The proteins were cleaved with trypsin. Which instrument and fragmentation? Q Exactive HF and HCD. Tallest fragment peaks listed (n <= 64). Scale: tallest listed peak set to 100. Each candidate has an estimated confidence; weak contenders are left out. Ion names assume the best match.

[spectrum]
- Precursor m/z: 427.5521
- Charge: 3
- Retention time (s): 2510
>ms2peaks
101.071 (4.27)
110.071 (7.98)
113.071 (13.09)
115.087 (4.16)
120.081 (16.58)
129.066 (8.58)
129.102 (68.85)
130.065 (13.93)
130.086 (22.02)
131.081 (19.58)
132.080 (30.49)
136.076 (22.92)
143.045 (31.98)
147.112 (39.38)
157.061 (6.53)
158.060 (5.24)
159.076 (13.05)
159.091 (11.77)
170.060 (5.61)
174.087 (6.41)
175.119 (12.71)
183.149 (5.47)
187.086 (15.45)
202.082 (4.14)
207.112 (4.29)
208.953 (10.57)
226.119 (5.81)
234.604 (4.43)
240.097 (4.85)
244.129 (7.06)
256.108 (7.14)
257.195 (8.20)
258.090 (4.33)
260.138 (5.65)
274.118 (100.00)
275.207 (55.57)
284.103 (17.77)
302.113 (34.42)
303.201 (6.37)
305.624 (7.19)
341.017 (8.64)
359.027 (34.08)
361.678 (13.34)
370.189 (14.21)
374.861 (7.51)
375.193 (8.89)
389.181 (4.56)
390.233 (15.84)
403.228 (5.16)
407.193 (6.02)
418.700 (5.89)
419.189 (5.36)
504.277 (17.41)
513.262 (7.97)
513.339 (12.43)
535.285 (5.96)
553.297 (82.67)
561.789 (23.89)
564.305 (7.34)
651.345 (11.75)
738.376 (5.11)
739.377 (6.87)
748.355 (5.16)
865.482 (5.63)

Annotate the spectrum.
129.102 y1-H2O
147.112 y1
561.789 y10++
130.086 y1-NH3
131.081 a2
159.076 b2
513.339 y5
375.193 y10+++ isotope
110.071 imm(H)
513.262 y9++
374.861 y10+++
303.201 y3
865.482 y8

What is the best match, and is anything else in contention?
GTPC(cam)THNPLGVK, secure